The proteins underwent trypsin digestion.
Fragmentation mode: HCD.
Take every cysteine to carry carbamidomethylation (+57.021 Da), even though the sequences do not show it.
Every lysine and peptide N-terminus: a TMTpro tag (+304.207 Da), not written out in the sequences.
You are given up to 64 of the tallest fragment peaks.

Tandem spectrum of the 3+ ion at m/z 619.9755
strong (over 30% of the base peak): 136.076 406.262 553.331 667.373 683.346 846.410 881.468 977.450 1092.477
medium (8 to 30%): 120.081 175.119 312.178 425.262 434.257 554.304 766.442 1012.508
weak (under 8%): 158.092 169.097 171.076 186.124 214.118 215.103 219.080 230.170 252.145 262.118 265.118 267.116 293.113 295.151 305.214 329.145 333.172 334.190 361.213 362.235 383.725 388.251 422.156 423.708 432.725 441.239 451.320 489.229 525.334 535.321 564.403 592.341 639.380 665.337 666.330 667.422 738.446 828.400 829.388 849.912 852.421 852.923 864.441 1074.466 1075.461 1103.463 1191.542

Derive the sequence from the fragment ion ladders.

The 3+ precursor ion, m/z 619.9755, has neutral mass 1856.905 Da.

y series read C-terminus first; origin at water plus a proton (19.018):
y1 175.119: +156.101 = R
y2 312.178: +137.059 = H
y3 425.262: +113.084 = L/I
y4 554.304: +129.042 = E
y5 683.346: +129.042 = E
y6 846.410: +163.064 = Y
y7 977.450: +131.040 = M
y8 1092.477: +115.027 = D
y9 1191.542: +99.065 = V
Whole peptide (MH+) minus the last y ion: 666.37 = a stretch that the mass alone does not identify

The b series goes from the N-terminus, and its starting value is a proton (1.007):
b1 406.262: +405.255 = T with the terminal +304.21
b2 553.331: +147.069 = F
b3 667.373: +114.042 = N
b4 766.442: +99.069 = V
b5 881.468: +115.026 = D
b6 1012.508: +131.040 = M

Assigned peptide TFNVDMYEEIHR, theoretical mass 1856.905 Da. Caveat: nothing in these steps tells L from I.

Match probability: 99%
What each peak is:
120.081: immonium F
136.076: immonium Y
158.092: y1-NH3+
175.119: y1+
186.124: int(NV-CO)
214.118: int(NV)
215.103: int(VD)
262.118: int(FN)
265.118: int(YE-CO)
293.113: int(YE)
295.151: y2-NH3+
305.214: cleaved tag
312.178: y2+
329.145: int(NVD)
333.172: y5-H2O++
406.262: b1+
422.156: int(YEE)
423.708: y6++
425.262: y3+
489.229: y7++
525.334: a2+
535.321: b2-H2O+
553.331: b2+
554.304: y4+
639.380: a3+
665.337: y5-H2O+
667.373: b3+
683.346: y5+
738.446: a4+
766.442: b4+
828.400: y6-H2O+
829.388: y6-NH3+
846.410: y6+
864.441: b5-NH3+
881.468: b5+
977.450: y7+
1012.508: b6+
1074.466: y8-H2O+
1075.461: y8-H2O+ isotope
1092.477: y8+
1191.542: y9+